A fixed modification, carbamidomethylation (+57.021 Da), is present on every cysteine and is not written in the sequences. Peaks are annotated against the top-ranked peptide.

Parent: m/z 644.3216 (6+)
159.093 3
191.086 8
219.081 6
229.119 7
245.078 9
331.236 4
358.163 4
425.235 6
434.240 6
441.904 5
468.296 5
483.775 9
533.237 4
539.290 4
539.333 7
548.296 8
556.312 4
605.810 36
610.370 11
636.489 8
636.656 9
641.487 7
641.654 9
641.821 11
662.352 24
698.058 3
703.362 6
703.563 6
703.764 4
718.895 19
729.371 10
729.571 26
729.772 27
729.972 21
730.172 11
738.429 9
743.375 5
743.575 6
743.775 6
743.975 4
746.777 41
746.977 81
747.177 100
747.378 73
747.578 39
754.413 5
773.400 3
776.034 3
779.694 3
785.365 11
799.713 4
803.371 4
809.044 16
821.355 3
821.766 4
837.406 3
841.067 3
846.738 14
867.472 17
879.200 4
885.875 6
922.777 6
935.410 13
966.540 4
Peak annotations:
* 159.093 = Imm-W
* 191.086 = a2
* 219.081 = b2
* 331.236 = y3
* 358.163 = EEV internal
* 425.235 = y8-H2O++
* 434.240 = y8++
* 441.904 = y12+++
* 468.296 = y4
* 483.775 = y9++
* 533.237 = b10++
* 539.290 = y10-H2O++
* 539.333 = y5
* 548.296 = y10++
* 605.810 = y11++
* 610.370 = y6
* 641.487 = precursor-NH3^6
* 641.654 = precursor-NH3^6 isotope
* 641.821 = precursor-NH3^6 2nd isotope
* 662.352 = y12++
* 718.895 = y13++
* 738.429 = y7
* 754.413 = y14++
* 785.365 = b20+++
* 809.044 = b21+++
* 821.355 = b14++
* 821.766 = y22+++
* 846.738 = b22+++
* 867.472 = y8
* 885.875 = b15++
* 922.777 = b24+++
* 935.410 = b16++
* 966.540 = y9
ID: MSMGHEVVGHWFNEEVKENLALLDEVEQAAHALK
Estimated confidence: 99%
Formula: C170H262N46O53S2; Precursor mass error: +5.1 ppm; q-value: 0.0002; Source protein: UPF0231 protein YacL (yacL, P0A8E6); Species: Escherichia coli; Order taken from the database: M1-S2, M3-H10, W11-F12, N13-E14, K17-L20, A32-K34

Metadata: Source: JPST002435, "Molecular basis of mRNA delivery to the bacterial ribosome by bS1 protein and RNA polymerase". The analysed material came from Escherichia coli. Sample details: fraction: peptide SEC fraction 6. The protease used was trypsin. Peptides were fragmented with HCD and the spectra were recorded on Orbitrap Fusion Lumos.